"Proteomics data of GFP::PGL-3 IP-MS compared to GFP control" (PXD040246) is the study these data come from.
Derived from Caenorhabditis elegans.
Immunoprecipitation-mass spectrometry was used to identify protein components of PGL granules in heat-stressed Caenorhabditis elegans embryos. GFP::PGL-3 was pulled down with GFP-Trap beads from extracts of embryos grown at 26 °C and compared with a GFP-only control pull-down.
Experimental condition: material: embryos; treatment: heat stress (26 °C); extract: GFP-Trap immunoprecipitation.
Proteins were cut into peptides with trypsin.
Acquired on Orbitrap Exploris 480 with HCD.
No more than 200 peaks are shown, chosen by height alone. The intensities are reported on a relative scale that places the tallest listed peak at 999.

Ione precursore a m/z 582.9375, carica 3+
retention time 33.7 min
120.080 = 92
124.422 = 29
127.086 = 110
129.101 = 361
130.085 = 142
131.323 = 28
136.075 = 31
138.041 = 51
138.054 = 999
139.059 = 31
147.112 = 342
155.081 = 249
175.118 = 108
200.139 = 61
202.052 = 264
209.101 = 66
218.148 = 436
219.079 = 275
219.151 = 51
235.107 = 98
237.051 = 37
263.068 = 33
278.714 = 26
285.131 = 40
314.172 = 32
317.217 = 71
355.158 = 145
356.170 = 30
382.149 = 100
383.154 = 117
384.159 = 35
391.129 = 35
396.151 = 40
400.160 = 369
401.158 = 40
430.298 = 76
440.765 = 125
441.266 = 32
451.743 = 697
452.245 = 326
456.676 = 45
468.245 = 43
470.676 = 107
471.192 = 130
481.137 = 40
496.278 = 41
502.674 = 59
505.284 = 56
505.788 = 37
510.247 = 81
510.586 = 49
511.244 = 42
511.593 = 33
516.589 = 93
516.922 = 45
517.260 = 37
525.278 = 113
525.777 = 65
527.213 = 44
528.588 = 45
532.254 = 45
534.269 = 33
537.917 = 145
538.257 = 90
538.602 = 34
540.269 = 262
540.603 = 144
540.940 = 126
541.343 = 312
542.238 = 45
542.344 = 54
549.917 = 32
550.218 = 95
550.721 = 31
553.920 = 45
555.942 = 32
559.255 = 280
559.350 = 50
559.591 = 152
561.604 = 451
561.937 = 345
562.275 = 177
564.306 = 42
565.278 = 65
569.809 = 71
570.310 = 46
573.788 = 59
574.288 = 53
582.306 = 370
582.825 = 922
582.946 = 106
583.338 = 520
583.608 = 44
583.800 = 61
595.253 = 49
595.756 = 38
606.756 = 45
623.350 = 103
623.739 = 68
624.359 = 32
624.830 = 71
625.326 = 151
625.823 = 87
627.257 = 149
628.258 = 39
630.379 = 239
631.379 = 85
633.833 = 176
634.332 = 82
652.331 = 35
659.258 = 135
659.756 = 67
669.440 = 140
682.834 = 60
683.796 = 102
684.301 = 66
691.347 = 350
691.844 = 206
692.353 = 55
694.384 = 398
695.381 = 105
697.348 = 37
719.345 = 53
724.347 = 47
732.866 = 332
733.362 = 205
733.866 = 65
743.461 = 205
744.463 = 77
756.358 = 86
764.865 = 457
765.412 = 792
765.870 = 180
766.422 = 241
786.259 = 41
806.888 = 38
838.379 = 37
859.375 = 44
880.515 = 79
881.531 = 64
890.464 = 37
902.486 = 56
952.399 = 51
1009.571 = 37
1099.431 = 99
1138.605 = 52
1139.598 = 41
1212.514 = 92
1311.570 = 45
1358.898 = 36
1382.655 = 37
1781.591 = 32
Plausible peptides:
1) AM[+15.9949]M[+15.9949]DQEEHLAELVAK 99%
Elemental formula: C72H119N19O27S2
Calculated monoisotopic mass: 1745.7964 Da
Precursor mass error: -3.3 ppm
Cleavages seen: 14 of 14
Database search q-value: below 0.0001
Protein: HoloCentric chromosome binding Protein (hcp-1, O76447)
Location: 1103-1117
Taxon: Caenorhabditis elegans
Neutral mass: 1745.791 Da
Order not shown by the fragments: none
Annotated peaks: 129.101 (y1-H2O+); 130.085 (y1-NH3+); 147.112 (y1+); 155.081 (b2-CH4SO+); 200.139 (y2-H2O+); 218.148 (y2+); 219.079 (b2+); 219.151 (y2+ isotope); 314.172 (internal LAE); 317.217 (y3+); 391.129 (internal M[+15.9949]DQ); 396.151 (internal EEH); 430.298 (y4+); 440.765 (y8++); 441.266 (y8++ isotope); 481.137 (b4+); 496.278 (y9-H2O++); 502.674 (b8++); 505.284 (y9++); 505.788 (y9++ isotope); 510.247 (y13+++); 510.586 (y13+++ isotope); 550.218 (b9-H2O++); 550.721 (b9-H2O++ isotope); 559.255 (y14+++); 559.350 (y5+); 559.591 (y14+++ isotope); 561.604 (parent-CH4SO+++); 561.937 (parent-CH4SO+++ isotope); 562.275 (parent-CH4SO+++ 2nd isotope); 569.809 (y10++); 570.310 (y10++ isotope); 624.830 (y11-H2O++); 625.326 (y11-NH3++); 625.823 (y11-NH3++ isotope); 630.379 (y6+); 631.379 (y6+ isotope); 633.833 (y11++); 634.332 (y11++ isotope); 659.258 (b11++); 659.756 (b11++ isotope); 682.834 (y12-NH3++); 691.347 (y12++); 691.844 (y12++ isotope); 732.866 (y13-CH4SO++); 733.362 (y13-CH4SO++ isotope); 733.866 (y13-CH4SO++ 2nd isotope); 743.461 (y7+); 744.463 (y7+ isotope); 756.358 (y13-NH3++); 764.865 (y13++); 838.379 (y14++); 880.515 (y8+); 1009.571 (y9+); 1138.605 (y10+)